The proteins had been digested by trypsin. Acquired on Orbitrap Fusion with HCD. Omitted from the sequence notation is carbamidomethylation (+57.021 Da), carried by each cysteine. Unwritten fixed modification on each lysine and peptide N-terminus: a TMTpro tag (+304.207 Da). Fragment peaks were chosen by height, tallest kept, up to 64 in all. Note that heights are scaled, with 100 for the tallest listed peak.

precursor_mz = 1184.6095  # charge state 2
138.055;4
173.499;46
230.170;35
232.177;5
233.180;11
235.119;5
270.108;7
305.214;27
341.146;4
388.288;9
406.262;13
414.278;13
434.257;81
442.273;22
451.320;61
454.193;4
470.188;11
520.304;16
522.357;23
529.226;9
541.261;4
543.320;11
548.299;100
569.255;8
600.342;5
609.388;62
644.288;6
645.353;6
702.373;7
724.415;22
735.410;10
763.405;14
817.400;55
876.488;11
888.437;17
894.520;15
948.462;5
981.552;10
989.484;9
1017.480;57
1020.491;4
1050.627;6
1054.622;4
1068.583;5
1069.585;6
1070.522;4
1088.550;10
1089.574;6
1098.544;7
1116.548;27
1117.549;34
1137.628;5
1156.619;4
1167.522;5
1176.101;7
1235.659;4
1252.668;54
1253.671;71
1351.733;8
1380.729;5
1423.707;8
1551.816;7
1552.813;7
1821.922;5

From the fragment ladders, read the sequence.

With a charge of 2+, the precursor at m/z 1184.6095 amounts to 2367.204 Da as a neutral molecule.

y series, C-terminal residue first, counted from water plus a proton (19.018):
y1 451.320: +432.302 = K(+304.21)
y2 522.357: +71.037 = A
y3 609.388: +87.031 = S
y4 724.415: +115.027 = D
y6 894.520: +170.105 = a gap that may be A + V, or G + L/I (this step gives no order)
y7 981.552: +87.032 = S
y8 1068.583: +87.031 = S
y10 1252.668: +184.085 = a gap that may be P + S (this step gives no order)
y11 1351.733: +99.065 = V
y13 1551.816: +200.083 = a gap that may be A + E (this step gives no order)
What remains between the final y ion and the whole peptide (MH+)? 816.40 = residues not identified by this step

b ions in order from the N-terminus, measured from a proton (1.007):
b1 434.257: +433.250 = E with the terminal +304.21
b2 548.299: +114.042 = N
b3 645.353: +97.054 = P
b4 702.373: +57.020 = G
b5 817.400: +115.027 = D
b6 888.437: +71.037 = A
b7 1017.480: +129.043 = E
b8 1116.548: +99.068 = V

What the steps support is ENPGDAEV<184.085>SS<170.105>DSAK; they leave the rest open.

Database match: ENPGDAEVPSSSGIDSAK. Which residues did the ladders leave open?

- PS: calculated 184.085, observed 184.085
- GI: calculated 170.106, observed 170.105
Its calculated mass is 2367.205 Da, and the precursor gives 2367.204.

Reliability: 99%
Fragment annotation: 270.108 = internal-PGD; 305.214 = whole tag; 341.146 = internal-PGDA; 406.262 = a1; 434.257 = b1; 451.320 = y1; 470.188 = internal-PGDAE; 520.304 = a2; 522.357 = y2; 548.299 = b2; 569.255 = internal-PGDAEV; 609.388 = y3; 645.353 = b3; 702.373 = b4; 724.415 = y4; 817.400 = b5; 888.437 = b6; 894.520 = y6; 981.552 = y7; 989.484 = a7; 1017.480 = b7; 1068.583 = y8; 1069.585 = y8 13C; 1088.550 = a8; 1098.544 = b8-H2O; 1116.548 = b8; 1117.549 = b8 13C; 1176.101 = parent-NH3 2+; 1252.668 = y10; 1253.671 = y10 13C; 1351.733 = y11; 1551.816 = y13; 1552.813 = y13 13C